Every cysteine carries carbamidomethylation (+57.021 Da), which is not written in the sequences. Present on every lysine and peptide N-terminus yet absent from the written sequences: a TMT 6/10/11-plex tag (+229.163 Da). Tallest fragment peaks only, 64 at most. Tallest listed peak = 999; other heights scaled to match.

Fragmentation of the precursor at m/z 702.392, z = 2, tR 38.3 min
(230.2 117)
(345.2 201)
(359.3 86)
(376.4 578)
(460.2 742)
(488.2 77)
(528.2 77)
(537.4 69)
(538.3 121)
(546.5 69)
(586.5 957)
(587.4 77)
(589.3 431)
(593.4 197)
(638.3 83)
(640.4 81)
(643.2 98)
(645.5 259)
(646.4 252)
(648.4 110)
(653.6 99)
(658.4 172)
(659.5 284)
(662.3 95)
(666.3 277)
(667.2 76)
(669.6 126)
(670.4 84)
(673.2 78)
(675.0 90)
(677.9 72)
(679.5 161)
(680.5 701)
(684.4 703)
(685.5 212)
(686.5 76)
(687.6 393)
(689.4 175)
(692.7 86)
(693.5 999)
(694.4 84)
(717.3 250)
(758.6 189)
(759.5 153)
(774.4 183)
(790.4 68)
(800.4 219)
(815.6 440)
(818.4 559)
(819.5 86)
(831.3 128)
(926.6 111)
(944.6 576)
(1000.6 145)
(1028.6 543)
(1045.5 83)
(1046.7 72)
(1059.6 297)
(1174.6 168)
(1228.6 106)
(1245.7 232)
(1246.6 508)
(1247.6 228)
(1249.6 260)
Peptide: DDEGATPIK, almost certain, 99%
Mods: only the fixed ones
Bonds covered: 7 of 8
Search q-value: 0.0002
From protein: Ubiquitin carboxyl-terminal hydrolase 34 (USP34, Q70CQ2)
Labelled peaks:
376.4,y1 +K
586.5,y3 +PI
687.6,y4 +T
758.6,y5 +A
815.6,y6 +G
944.6,y7 +E
1059.6,y8 +D
345.2,b1 +D
460.2,b2 +D
589.3,b3 +E
717.3,b5 +GA
818.4,b6 +T
1028.6,b8 +PI
359.3,y1-17
926.6,y7-18
800.4,b6-18
689.4,a5
790.4,a6
1000.6,a8
693.5,p-18(2+)
587.4,y3 iso1
819.5,b6 iso1

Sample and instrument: Sample: Homo sapiens. Experimental condition: fraction: 5. The enzyme used for digestion was trypsin. MS instrument: Orbitrap Fusion Lumos | fragmentation: CID. The fragment scans are low resolution (about ±0.5 m/z).